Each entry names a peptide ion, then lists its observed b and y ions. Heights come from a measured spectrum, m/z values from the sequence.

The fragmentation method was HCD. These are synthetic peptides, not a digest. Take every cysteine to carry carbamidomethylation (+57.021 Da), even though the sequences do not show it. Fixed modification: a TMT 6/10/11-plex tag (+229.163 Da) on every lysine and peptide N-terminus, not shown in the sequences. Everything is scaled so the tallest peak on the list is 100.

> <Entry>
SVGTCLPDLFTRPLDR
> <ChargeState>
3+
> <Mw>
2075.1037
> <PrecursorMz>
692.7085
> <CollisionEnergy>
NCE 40
175.119=100 [y1],
290.146=4 [y2],
317.202=30 [b1],
328.696=2 [y5++],
379.219=3 [y6++],
403.230=2 [y3],
416.271=18 [b2],
452.754=4 [y7++],
473.292=21 [b3],
500.283=40 [y4],
509.296=71 [y8++],
574.340=39 [b4],
615.336=8 [y10++],
671.878=3 [y11++],
734.370=55 [b5],
751.893=2 [y12++],
757.432=2 [y6],
788.921=3 [b12++],
802.417=3 [y13++],
830.927=6 [y14++],
847.455=23 [b6],
880.462=6 [y15++],
951.503=13 [b15++],
1017.584=3 [y8],
1059.534=24 [b8],
1132.611=1 [y9],
1172.618=2 [b9],
1229.664=5 [y10],
1319.687=1 [b10],
1673.888=2 [b13]

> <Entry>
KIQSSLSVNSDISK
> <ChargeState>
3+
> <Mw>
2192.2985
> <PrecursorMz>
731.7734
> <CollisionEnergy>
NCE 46
294.218=32 [b1++],
350.760=25 [b2++],
376.276=43 [y1],
414.789=77 [b3++],
458.305=69 [b4++],
463.308=88 [y2],
501.821=100 [b5++],
558.363=29 [b6++],
576.392=41 [y3],
587.428=54 [b1],
601.879=25 [b7++],
691.419=14 [y4],
700.512=14 [b2],
708.435=3 [b9++],
778.451=13 [y5],
809.464=2 [b11++],
828.571=15 [b3],
892.494=9 [y6],
915.603=10 [b4],
991.562=2 [y7],
1002.635=12 [b5],
1078.594=2 [y8],
1115.719=4 [b6],
1202.751=3 [b7]

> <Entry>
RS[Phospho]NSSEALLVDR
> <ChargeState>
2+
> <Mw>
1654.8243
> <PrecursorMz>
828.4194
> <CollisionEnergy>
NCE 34
175.119=100 [y1],
290.146=8 [y2],
386.271=31 [b1],
389.214=5 [y3],
485.713=3 [b6++],
502.298=5 [y4],
521.232=13 [b7++],
577.774=10 [b8++],
615.382=3 [y5],
634.316=4 [b9++],
683.850=2 [b10++],
686.420=16 [y6],
741.364=3 [b11++],
815.462=3 [y7],
902.494=4 [y8],
970.419=1 [b6],
989.526=5 [y9],
1103.569=11 [y10],
1267.625=1 [b9],
1270.568=2 [y11],
1366.693=5 [b10],
1481.720=4 [b11]

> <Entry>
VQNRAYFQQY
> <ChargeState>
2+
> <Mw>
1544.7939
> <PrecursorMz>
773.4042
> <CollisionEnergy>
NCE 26
182.081=5 [y1],
310.140=7 [y2],
329.239=15 [b1],
438.198=6 [y3],
481.274=7 [b6++],
585.267=4 [y4],
618.838=37 [b8++],
682.867=100 [b9++],
727.441=5 [b4],
961.542=8 [b6],
1108.610=14 [b7],
1217.570=32 [y9],
1236.669=22 [b8]

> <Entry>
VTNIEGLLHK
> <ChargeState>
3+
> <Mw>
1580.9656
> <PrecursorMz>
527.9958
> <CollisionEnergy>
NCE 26
257.171=65 [y2++],
313.713=32 [y3++],
329.239=1 [b1],
370.255=6 [y4++],
376.276=40 [y1],
398.766=30 [y5++],
463.287=3 [y6++],
513.335=100 [y2],
544.329=12 [b3],
603.856=21 [b9++],
626.419=23 [y3],
657.413=12 [b4],
739.503=2 [y4],
786.456=18 [b5],
796.524=8 [y5],
843.477=49 [b6],
925.567=2 [y6],
956.561=38 [b7],
1069.646=25 [b8]

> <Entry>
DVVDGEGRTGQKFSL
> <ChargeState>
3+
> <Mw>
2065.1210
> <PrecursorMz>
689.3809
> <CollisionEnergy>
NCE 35
132.102=2 [y1],
219.134=4 [y2],
345.197=36 [b1],
366.202=1 [y3],
444.266=23 [b2],
529.277=12 [b8++],
543.334=21 [b3],
579.801=2 [b9++],
583.348=2 [y8++],
608.312=1 [b10++],
611.859=58 [y9++],
658.361=77 [b4],
672.341=2 [b11++],
676.380=1 [y10++],
704.891=100 [y11++],
715.382=10 [b5],
723.460=8 [y4],
762.404=6 [y12++],
811.939=8 [y13++],
844.425=17 [b6],
851.519=3 [y5],
861.473=16 [y14++],
901.446=4 [b7],
908.540=8 [y6],
1009.588=7 [y7]

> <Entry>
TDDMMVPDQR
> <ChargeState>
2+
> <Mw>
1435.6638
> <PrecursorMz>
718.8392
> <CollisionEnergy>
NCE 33
175.119=10 [y1],
303.178=100 [y2],
331.218=1 [b1],
446.245=8 [b2],
515.257=8 [y4],
561.272=24 [b3],
692.312=8 [b4],
823.353=28 [b5],
876.407=15 [y7],
922.421=30 [b6],
991.434=6 [y8],
1106.460=2 [y9],
1134.501=40 [b8],
1262.559=2 [b9]

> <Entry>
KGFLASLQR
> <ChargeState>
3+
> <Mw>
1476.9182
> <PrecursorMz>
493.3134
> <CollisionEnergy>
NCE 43
175.119=94 [y1],
294.218=7 [b1++],
303.178=10 [y2],
322.728=18 [b2++],
396.263=69 [b3++],
416.262=7 [y3],
452.805=78 [b4++],
488.323=100 [b5++],
503.294=17 [y4],
531.839=84 [b6++],
587.428=4 [b1],
588.381=6 [b7++],
644.450=2 [b2],
652.411=10 [b8++],
687.415=14 [y6],
791.518=5 [b3],
834.483=5 [y7],
891.505=22 [y8],
975.639=4 [b5],
1062.671=3 [b6]

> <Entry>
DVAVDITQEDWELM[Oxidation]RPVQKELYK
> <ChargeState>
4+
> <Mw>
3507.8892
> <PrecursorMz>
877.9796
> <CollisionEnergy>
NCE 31
729.398=100 [b5],
732.087=50 [y13+++],
842.482=50 [b6],
1315.658=50 [b10]